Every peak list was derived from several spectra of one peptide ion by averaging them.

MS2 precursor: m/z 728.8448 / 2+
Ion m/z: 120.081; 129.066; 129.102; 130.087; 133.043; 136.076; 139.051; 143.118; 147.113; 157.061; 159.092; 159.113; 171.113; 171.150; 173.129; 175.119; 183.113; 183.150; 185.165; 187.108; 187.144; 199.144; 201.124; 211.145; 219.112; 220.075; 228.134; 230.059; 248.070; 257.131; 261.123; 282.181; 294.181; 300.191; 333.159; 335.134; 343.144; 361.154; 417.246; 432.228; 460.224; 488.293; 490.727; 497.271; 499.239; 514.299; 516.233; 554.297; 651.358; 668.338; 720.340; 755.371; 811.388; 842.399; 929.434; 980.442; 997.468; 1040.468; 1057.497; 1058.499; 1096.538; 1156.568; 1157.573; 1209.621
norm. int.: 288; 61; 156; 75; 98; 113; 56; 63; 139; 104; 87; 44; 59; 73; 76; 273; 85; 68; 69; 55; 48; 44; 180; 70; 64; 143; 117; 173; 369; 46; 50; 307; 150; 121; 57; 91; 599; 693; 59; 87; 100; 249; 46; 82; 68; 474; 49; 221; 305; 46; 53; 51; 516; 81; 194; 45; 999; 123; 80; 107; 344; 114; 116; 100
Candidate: C(cam)SLVWC(cam)HPLER 99%
Bond coverage: 8 of 10 | Protein: 2-octaprenyl-6-methoxyphenol hydroxylase (ubiH, P25534) | Protein positions: 220-230 | Organism: Escherichia coli
Peaks accounted for: 133.043 -> a1, 159.092 -> imm(W), 173.129 -> int(SL-CO), 175.119 -> y1, 183.113 -> int(SL-H2O), 183.150 -> int(PL-CO), 201.124 -> int(SL), 211.145 -> int(PL), 220.075 -> a2, 230.059 -> b2-H2O, 248.070 -> b2, 282.181 -> int(SLV-H2O), 300.191 -> int(SLV), 333.159 -> a3, 343.144 -> b3-H2O, 361.154 -> b3, 417.246 -> y3, 432.228 -> a4, 460.224 -> b4, 490.727 -> y7-NH3 2+, 497.271 -> y4-NH3, 499.239 -> y7 2+, 514.299 -> y4, 651.358 -> y5, 811.388 -> y6, 980.442 -> y7-NH3, 997.468 -> y7, 1096.538 -> y8, 1209.621 -> y9

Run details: The biological material was derived from Escherichia coli. The fragments were produced by HCD.